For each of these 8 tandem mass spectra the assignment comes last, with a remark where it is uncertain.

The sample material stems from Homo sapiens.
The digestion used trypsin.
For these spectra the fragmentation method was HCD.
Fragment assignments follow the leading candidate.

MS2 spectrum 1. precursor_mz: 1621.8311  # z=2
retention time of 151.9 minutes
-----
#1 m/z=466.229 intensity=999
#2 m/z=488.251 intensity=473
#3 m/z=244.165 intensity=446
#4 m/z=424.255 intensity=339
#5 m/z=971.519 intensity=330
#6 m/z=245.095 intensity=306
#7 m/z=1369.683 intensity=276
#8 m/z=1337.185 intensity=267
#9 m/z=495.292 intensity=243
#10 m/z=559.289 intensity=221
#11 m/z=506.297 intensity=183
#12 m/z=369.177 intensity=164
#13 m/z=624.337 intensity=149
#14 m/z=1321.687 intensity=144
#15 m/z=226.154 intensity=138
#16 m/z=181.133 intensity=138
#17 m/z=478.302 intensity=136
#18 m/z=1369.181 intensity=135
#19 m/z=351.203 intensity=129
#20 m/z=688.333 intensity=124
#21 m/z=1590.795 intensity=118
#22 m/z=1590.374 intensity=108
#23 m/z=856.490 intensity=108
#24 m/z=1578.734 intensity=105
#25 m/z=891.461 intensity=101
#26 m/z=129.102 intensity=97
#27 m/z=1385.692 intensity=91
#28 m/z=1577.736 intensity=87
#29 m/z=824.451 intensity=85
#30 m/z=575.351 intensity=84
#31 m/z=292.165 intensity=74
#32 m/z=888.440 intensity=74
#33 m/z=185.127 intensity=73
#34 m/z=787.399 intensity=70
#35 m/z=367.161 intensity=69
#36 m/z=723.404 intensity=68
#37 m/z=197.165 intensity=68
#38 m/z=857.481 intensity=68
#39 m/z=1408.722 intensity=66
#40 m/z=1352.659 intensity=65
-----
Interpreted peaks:
  244.165 y2
  488.251 y4
  559.289 y5
  688.333 y6
  787.399 y7
  888.440 y8
  1385.692 y13
  1369.181 y27++
  292.165 b2
  506.297 b4
  856.490 b8
  971.519 b9
  129.102 y1-H2O
  226.154 y2-H2O
  424.255 y4-CH4SO
  495.292 y5-CH4SO
  624.337 y6-CH4SO
  723.404 y7-CH4SO
  824.451 y8-CH4SO
  1408.722 y14-CH4SO
  1337.185 y27-CH4SO++
  1369.683 b27-NH3++
  478.302 a4
  351.203 internal PPGV
  369.177 internal PGVD
  466.229 internal PPGVD
Candidates, best first:
1. KYTLPPGVDPTQVSSSLSPEGTLTVEAPM[Oxidation]PK: high
Monoisotopic mass: 3241.6428 Da
Precursor error: +1.5 ppm
Intensity explained: 78%
From protein: Heat shock protein beta-1 (HSPB1, P04792)
Species: Homo sapiens

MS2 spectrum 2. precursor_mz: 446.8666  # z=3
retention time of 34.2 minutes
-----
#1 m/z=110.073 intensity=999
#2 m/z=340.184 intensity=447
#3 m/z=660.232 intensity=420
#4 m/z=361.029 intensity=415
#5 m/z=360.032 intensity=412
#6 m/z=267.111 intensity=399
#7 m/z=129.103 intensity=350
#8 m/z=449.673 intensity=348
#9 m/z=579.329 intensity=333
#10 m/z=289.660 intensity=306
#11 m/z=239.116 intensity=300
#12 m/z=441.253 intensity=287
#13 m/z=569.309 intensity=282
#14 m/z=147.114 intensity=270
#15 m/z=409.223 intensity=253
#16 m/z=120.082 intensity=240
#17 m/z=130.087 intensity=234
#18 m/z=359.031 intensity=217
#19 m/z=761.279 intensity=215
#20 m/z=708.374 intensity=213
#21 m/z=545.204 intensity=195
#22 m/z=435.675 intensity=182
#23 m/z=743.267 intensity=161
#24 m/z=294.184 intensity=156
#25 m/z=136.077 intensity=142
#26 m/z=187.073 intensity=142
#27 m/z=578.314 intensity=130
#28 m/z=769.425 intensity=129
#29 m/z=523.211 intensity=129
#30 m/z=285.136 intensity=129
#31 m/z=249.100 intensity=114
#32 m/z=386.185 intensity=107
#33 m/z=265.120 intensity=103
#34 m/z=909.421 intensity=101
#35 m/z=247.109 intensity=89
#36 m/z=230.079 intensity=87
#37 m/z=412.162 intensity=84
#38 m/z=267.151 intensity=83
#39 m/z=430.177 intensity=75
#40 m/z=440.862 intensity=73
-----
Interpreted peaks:
  147.114 y1
  294.184 y2
  441.253 y3
  578.314 y4
  289.660 y4++
  340.184 y5++
  909.421 y7
  267.111 b2
  430.177 b3
  545.204 b4
  660.232 b5
  761.279 b6
  449.673 b7++
  523.211 b8++
  129.103 y1-H2O
  130.087 y1-NH3
  249.100 b2-H2O
  412.162 b3-H2O
  743.267 b6-H2O
  239.116 a2
  440.862 precursor-H2O+++
  285.136 internal HF
  386.185 internal THF
  110.073 imm H
  120.082 imm F
  136.077 imm Y
Candidates, best first:
1. HEYDDTHFFK: very high
Monoisotopic mass: 1337.5677 Da
Precursor error: +7.7 ppm
Intensity explained: 69%
From protein: DENN domain-containing protein 2C (DENND2C, Q68D51)
Species: Homo sapiens

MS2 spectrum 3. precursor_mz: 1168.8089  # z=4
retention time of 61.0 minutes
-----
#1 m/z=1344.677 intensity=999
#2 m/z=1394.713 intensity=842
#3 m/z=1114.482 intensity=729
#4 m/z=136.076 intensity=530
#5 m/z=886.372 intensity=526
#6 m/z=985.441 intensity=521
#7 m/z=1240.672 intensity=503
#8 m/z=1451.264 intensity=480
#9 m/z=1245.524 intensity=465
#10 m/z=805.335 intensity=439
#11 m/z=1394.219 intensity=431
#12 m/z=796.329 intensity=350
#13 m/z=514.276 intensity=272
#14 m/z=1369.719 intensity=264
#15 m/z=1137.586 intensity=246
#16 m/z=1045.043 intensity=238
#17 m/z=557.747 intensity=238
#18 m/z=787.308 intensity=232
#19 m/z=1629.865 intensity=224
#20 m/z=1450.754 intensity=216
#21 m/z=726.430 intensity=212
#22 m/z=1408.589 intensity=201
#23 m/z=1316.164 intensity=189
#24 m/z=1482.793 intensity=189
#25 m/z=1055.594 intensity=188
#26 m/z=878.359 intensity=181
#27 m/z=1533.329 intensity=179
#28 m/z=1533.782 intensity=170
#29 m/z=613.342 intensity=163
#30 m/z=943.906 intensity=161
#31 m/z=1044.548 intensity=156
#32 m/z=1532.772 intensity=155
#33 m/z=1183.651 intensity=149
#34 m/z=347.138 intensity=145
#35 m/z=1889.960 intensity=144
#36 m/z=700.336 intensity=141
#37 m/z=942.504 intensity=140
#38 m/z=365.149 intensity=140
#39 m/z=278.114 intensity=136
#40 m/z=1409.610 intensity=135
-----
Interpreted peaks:
  514.276 y4
  613.342 y5
  726.430 y6
  942.504 y8
  1055.594 y9
  1183.651 y11
  1240.672 y12
  1369.719 y13
  1482.793 y14
  1629.865 y15
  1889.960 y17
  1044.548 y19++
  1137.586 y20++
  1316.164 y23++
  1344.677 y24++
  1394.219 y25++
  1450.754 y26++
  787.308 b6
  886.372 b7
  985.441 b8
  1114.482 b9
  557.747 b9++
  1245.524 b10
  1408.589 b11
  805.335 b13++
  796.329 b13-H2O++
  878.359 b14-NH3++
  278.114 internal YN
  347.138 internal YNS-H2O
  365.149 internal YNS
  136.076 imm Y
  1045.043 y19++ M+1
  1394.713 y25++ M+1
  1451.264 y26++ M+1
Candidates, best first:
1. DYQHENVVEMYNSYLVGDELWVVMEFLEGGALTDIVTHTR: very high
Monoisotopic mass: 4671.1938 Da
Precursor error: +2.7 ppm
Intensity explained: 92%
From protein: Serine/threonine-protein kinase PAK 4 (PAK4, O96013)
Species: Homo sapiens

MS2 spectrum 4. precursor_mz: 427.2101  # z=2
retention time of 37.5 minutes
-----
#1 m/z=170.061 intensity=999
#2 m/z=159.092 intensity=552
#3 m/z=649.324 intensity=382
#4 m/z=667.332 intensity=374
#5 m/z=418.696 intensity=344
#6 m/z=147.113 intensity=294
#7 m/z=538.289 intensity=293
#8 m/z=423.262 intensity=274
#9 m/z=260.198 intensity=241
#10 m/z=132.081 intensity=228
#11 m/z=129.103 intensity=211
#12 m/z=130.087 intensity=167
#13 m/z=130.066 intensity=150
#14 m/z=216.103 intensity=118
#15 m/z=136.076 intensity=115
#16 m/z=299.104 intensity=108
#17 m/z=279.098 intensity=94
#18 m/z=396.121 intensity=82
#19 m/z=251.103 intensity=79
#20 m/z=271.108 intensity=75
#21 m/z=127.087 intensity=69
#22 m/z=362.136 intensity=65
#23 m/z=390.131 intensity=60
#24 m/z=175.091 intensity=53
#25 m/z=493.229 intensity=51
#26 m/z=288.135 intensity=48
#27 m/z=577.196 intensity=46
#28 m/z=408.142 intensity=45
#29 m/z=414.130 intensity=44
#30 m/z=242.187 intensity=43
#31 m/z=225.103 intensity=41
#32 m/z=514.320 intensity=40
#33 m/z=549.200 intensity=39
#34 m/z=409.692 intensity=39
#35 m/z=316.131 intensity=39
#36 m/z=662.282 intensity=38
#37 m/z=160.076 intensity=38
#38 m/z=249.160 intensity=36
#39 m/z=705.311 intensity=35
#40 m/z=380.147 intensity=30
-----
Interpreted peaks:
  147.113 y1
  260.198 y2
  423.262 y3
  538.289 y4
  667.332 y5
  316.131 b2
  129.103 y1-H2O
  130.087 y1-NH3
  242.187 y2-H2O
  649.324 y5-H2O
  414.130 b3-NH3
  577.196 b4-NH3
  288.135 a2
  418.696 precursor-NH3++
  251.103 internal N[Deamidated]Y-CO
  279.098 internal N[Deamidated]Y
  390.131 internal EN[Deamidated]Y-H2O
  408.142 internal EN[Deamidated]Y
  136.076 imm Y
  159.092 imm W
Candidates, best first:
1. WEN[Deamidated]YLK: very high
Monoisotopic mass: 852.4018 Da
Precursor error: +4.5 ppm
Intensity explained: 62%
From protein: ADP-ribosylhydrolase ARH1 (ADPRH, P54922)
Species: Homo sapiens

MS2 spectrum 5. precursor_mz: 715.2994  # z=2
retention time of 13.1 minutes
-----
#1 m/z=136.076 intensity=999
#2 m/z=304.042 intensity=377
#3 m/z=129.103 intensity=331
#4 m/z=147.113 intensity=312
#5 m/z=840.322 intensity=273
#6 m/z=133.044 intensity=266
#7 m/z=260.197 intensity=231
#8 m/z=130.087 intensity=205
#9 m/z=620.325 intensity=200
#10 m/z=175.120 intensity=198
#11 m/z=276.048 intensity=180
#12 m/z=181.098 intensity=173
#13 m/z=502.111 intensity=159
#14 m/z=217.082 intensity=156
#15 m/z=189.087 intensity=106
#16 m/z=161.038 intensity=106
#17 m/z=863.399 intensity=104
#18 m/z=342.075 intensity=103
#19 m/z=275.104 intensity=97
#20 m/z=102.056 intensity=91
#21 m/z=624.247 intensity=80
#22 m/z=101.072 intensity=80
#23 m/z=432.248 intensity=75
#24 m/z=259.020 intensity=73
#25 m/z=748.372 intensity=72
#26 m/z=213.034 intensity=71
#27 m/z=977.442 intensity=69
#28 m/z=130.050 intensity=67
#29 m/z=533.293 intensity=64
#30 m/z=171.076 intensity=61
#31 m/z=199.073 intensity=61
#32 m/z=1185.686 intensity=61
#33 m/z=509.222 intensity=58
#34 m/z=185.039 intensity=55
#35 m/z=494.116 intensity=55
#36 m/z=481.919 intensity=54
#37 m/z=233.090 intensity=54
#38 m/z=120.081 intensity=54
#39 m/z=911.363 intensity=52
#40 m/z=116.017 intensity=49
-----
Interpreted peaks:
  147.113 y1
  260.197 y2
  432.248 y4
  533.293 y5
  620.325 y6
  748.372 y7
  863.399 y8
  977.442 y9
  130.050 b1
  129.103 y1-H2O
  130.087 y1-NH3
  275.104 b2-H2O
  102.056 a1
  171.076 internal ST-H2O
  189.087 internal ST
  101.072 imm Q
  133.044 imm C(cam)
  136.076 imm Y
Candidates, best first:
1. [Acetyl]-SYC[Carbamidomethyl]NDQSTGDIK: very high
Monoisotopic mass: 1428.5827 Da
Precursor error: +1.1 ppm
Intensity explained: 58%
From protein: Hypoxanthine-guanine phosphoribosyltransferase (HPRT1, P00492)
Species: Homo sapiens

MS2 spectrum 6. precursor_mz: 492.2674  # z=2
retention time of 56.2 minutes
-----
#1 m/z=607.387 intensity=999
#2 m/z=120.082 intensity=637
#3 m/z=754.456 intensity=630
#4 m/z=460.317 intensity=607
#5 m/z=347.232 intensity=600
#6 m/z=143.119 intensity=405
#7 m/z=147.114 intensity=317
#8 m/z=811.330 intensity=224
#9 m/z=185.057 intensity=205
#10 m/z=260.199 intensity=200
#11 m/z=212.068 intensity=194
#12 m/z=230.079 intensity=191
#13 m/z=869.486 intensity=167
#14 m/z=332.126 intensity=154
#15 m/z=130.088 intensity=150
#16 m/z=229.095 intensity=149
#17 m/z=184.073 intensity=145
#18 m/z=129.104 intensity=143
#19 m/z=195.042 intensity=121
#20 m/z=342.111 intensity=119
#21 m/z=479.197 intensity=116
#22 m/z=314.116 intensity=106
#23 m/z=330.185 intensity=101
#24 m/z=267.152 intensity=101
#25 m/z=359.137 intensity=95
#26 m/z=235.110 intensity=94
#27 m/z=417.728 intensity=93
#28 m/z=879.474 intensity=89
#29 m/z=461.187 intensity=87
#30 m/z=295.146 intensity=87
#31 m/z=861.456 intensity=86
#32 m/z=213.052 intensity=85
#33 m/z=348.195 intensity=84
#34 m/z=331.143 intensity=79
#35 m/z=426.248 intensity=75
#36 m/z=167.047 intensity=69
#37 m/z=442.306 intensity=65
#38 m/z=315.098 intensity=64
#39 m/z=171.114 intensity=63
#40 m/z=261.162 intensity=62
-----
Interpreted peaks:
  147.114 y1
  260.199 y2
  347.232 y3
  460.317 y4
  607.387 y5
  754.456 y6
  869.486 y7
  230.079 b2
  129.104 y1-H2O
  130.088 y1-NH3
  442.306 y4-H2O
  212.068 b2-H2O
  213.052 b2-NH3
  359.137 b3-H2O
  261.162 internal FL
  267.152 internal FF-CO
  295.146 internal FF
  330.185 internal FLS-H2O
  348.195 internal FLS
  120.082 imm F
Candidates, best first:
1. NN[Deamidated]FFLSLK: moderate
2. N[Deamidated]NFFLSLK: very low
From protein: Alpha-N-acetylneuraminate alpha-2,8-sialyltransferase ST8SIA3 (ST8SIA3, O43173)
Species: Homo sapiens

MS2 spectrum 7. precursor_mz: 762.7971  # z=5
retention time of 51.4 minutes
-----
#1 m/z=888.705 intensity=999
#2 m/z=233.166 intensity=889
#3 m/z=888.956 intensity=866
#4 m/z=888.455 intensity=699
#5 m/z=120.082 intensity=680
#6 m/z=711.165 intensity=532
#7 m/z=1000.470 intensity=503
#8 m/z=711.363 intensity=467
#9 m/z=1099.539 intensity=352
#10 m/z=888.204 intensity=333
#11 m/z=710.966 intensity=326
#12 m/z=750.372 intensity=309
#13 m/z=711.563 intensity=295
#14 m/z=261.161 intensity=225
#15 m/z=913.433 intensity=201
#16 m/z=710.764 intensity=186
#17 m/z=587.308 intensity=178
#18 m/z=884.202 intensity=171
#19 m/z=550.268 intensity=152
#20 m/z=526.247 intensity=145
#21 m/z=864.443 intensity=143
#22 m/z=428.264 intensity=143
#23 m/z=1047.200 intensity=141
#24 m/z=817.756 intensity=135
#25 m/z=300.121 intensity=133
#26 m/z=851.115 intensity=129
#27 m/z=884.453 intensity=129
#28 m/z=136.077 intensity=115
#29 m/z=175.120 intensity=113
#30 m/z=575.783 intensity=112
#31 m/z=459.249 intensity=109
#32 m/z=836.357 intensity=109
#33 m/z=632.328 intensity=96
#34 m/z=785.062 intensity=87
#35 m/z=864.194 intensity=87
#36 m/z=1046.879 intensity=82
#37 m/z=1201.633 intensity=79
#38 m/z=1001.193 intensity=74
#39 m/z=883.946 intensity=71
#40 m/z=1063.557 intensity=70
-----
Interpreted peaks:
  175.120 y1
  459.249 y3
  587.308 y4
  750.372 y5
  913.433 y6
  1000.470 y7
  1099.539 y8
  550.268 y8++
  710.764 y30^5
  261.161 b2
  233.166 a2
  300.121 internal PSD
  120.082 imm F
  136.077 imm Y
  710.966 y30^5 M+1
  711.165 y30^5 M+2
  711.363 y30^5 M+3
Candidates, best first:
1. FLPSDLHNGDSKVIYMARNPKDLVVSYYQFHR: high
Monoisotopic mass: 3808.9148 Da
Precursor error: +9.0 ppm
Intensity explained: 51%
From protein: Sulfotransferase 4A1 (SULT4A1, Q9BR01)
Species: Homo sapiens

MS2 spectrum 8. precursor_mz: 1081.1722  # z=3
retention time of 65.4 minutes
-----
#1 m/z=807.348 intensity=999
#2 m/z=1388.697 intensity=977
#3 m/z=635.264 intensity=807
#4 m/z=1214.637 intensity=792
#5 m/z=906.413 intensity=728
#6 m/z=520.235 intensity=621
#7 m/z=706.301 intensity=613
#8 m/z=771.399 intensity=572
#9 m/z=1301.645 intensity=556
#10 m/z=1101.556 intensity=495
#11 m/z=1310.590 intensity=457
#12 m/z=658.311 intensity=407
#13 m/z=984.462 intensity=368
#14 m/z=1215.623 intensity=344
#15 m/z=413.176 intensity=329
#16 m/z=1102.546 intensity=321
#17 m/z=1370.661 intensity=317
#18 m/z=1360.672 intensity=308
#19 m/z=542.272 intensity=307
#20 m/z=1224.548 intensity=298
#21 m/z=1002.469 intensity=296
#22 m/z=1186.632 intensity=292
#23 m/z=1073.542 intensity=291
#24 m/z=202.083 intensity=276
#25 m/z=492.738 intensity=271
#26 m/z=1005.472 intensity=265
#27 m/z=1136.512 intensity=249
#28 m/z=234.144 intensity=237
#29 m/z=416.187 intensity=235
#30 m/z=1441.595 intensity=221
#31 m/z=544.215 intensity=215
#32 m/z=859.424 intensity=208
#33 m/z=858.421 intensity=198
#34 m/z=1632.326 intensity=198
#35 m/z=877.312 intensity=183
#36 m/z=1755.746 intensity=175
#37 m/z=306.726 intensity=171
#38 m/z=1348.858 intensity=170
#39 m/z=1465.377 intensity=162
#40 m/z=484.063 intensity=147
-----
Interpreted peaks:
  234.144 y2
  520.235 y5
  635.264 y6
  706.301 y7
  807.348 y8
  906.413 y9
  1005.472 y10
  1136.512 y11
  1310.590 y13
  416.187 b4
  658.311 b6
  771.399 b7
  858.421 b8
  1002.469 b10
  1101.556 b11
  1214.637 b12
  1301.645 b13
  1388.697 b14
  984.462 b10-H2O
  492.738 b10-H2O++
  542.272 b11-H2O++
  1186.632 a12
  202.083 internal NS
  413.176 internal PNSN
  544.215 internal PNSNM
  859.424 b8 M+1
Candidates, best first:
1. RGSDELLSGSVLSSPNSNMSSMVVTAN[Deamidated]GNDSK: very high
Monoisotopic mass: 3240.4875 Da
Precursor error: +2.3 ppm
Intensity explained: 78%
From protein: Polypyrimidine tract-binding protein 2 (PTBP2, Q9UKA9)
Species: Homo sapiens